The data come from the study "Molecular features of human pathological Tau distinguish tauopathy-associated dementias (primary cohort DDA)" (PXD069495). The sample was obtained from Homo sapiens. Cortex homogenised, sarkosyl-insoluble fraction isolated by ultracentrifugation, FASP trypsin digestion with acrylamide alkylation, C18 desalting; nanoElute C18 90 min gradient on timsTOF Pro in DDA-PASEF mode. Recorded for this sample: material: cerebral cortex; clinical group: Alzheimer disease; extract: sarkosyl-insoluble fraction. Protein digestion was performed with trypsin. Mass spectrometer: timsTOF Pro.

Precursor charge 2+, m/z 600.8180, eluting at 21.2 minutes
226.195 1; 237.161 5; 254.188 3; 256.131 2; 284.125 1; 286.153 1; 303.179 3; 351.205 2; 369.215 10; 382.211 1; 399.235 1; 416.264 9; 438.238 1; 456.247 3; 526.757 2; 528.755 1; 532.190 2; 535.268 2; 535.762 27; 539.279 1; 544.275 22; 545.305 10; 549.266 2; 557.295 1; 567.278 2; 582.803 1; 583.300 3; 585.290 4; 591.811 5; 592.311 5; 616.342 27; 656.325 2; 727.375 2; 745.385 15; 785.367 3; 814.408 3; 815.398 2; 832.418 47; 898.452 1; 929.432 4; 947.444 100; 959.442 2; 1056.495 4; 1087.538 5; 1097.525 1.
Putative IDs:
* LREDAAQ[Deamidated]LQR - good, 95%
Share of listed intensity explained: 37%
Bond coverage: 6 of 9
From protein: Exocyst complex component 3-like protein 2 (EXOC3L2, Q2M3D2)
Protein positions: 652-661
Observed mass: 1199.621 Da
Labelled peaks: y2 at 303.179 | y3 at 416.264 | y4 at 545.305 | y5 at 616.342 | y9 at 1087.538 | y9++ at 544.275 | b3 at 399.235 | b5 at 585.290 | b6 at 656.325 | b7 at 785.367 | b8 at 898.452 | y2-NH3 at 286.153 | y9-H2O++ at 535.268 | y9-NH3++ at 535.762 | b3-NH3 at 382.211 | b5-H2O at 567.278 | prec-H2O++ at 591.811 | prec-NH3++ at 592.311